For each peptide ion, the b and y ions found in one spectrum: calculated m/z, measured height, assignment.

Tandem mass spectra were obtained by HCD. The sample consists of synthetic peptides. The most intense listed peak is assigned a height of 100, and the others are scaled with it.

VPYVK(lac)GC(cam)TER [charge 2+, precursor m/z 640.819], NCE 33
175.119, 36 [y1]
197.128, 69 [b2]
304.162, 7 [y2]
360.192, 100 [b3]
405.209, 9 [y3]
438.718, 1 [b7^2]
459.260, 19 [b4]
622.261, 18 [y5]
659.376, 7 [b5]
716.398, 3 [b6]

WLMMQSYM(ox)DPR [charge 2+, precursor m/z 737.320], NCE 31
175.119, 12 [y1]
272.172, 100 [y2]
300.171, 19 [b2]
431.211, 8 [b3]
456.698, 1 [y7^2]
562.252, 1 [b4]
690.310, 1 [b5]
697.297, 3 [y5]
784.329, 4 [y6]
912.388, 5 [y7]
1043.428, 4 [y8]
1087.441, 1 [b8]
1174.469, 13 [y9]
1202.468, 1 [b9]
1287.553, 2 [y10]

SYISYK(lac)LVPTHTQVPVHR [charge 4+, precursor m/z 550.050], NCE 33
175.119, 24 [y1]
251.103, 46 [b2]
254.653, 7 [y4^2]
312.178, 7 [y2]
364.187, 19 [b3]
391.216, 5 [y10^3]
407.703, 4 [b6^2]
451.219, 29 [b4]
487.270, 32 [y8^2]
508.299, 63 [y4]
537.794, 10 [y9^2]
586.320, 100 [y10^2]
607.367, 15 [y5]
614.282, 4 [b5]
635.854, 31 [y11^2]
692.396, 17 [y12^2]
735.426, 23 [y6]
792.454, 16 [y13^2]
814.398, 4 [b6]
836.474, 36 [y7]
917.502, 3 [y15^2]
973.533, 5 [y8]
1074.580, 7 [y9]
1171.633, 29 [y10]

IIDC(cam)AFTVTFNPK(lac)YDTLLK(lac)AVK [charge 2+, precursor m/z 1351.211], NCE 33
147.113, 44 [y1]
227.175, 23 [b2]
317.218, 26 [y3]
342.202, 32 [b3]
517.334, 58 [y4]
630.419, 61 [y5]
844.550, 43 [y7]
959.577, 24 [y8]
1122.641, 37 [y9]
1419.809, 100 [y11]
1533.852, 45 [y12]
1781.968, 30 [y14]

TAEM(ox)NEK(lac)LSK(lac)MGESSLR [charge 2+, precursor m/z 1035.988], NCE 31
173.092, 28 [b2]
175.119, 28 [y1]
288.203, 13 [y2]
302.135, 21 [b3]
462.267, 23 [y4]
563.213, 8 [b5]
591.310, 21 [y5]
648.331, 84 [y6]
692.256, 26 [b6]
779.372, 62 [y7]
885.424, 12 [y14^2]
892.372, 4 [b7]
979.488, 9 [y8]
1005.456, 19 [b8]
1066.520, 100 [y9]
1179.604, 40 [y10]
1379.720, 50 [y11]
1508.762, 10 [y12]

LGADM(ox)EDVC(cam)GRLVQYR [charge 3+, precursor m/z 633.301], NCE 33
171.113, 2 [b2]
175.119, 38 [y1]
242.150, 7 [b3]
338.182, 2 [y2]
357.177, 62 [b4]
466.241, 60 [y3]
565.309, 90 [y4]
575.811, 2 [y9^2]
678.393, 100 [y5]

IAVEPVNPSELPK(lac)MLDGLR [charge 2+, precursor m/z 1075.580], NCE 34
175.119, 12 [y1]
185.128, 35 [b2]
284.197, 17 [b3]
288.203, 1 [y2]
345.224, 61 [y3]
413.239, 11 [b4]
460.251, 6 [y4]
510.292, 6 [b5]
557.818, 1 [y9^2]
573.336, 6 [y5]
609.361, 3 [b6]
704.376, 7 [y6]
714.382, 4 [y12^2]
723.404, 3 [b7]
771.403, 2 [y13^2]
869.464, 4 [y15^2]
904.492, 3 [y7]
1001.545, 67 [y8]
1114.629, 23 [y9]
1243.672, 10 [y10]
1330.703, 11 [y11]
1427.756, 100 [y12]
1541.799, 29 [y13]
1640.868, 6 [y14]
1737.920, 26 [y15]
1866.963, 2 [y16]